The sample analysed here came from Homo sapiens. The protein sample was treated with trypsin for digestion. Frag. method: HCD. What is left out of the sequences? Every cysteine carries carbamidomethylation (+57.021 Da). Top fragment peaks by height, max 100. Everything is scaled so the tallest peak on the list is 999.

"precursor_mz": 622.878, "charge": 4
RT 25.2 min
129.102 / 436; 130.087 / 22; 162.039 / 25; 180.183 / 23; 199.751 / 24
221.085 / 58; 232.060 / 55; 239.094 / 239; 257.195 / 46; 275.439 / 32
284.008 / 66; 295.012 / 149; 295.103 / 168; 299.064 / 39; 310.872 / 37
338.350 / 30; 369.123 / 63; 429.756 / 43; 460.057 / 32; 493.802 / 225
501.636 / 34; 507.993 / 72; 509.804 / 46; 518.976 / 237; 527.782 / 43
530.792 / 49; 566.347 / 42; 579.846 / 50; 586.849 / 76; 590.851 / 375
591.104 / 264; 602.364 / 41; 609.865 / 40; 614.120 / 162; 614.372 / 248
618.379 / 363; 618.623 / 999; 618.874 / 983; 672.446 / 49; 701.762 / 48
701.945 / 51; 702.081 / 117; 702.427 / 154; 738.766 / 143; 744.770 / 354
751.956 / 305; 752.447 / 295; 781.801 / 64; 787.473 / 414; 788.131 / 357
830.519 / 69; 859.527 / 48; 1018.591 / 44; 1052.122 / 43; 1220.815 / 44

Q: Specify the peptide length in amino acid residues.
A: Length: 23 residues.

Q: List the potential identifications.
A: KKEGKISSKTAAKLSTSAKRIQK
Chance of being right: 0.99
Close rivals: nothing close

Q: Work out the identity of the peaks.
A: y5 (672.446), y7 (830.519), y9 (1018.591), y9^2+ (509.804), y10^2+ (566.347), y14^2+ (751.956), y14^3+ (501.636), y16^2+ (859.527), y17^3+ (602.364), y20^2+ (1052.122), y20^3+ (701.762), y21^3+ (744.770), y22^3+ (787.473), y22^4+ (590.851), b2 (257.195), b2^2+ (129.102), b8^2+ (429.756), b9^2+ (493.802), b11^2+ (579.846), y1-17 (130.087), parent-18^4+ (618.379), parent-17^4+ (618.623), y22^4+ M+1 (591.104), parent-17^4+ M+1 (618.874)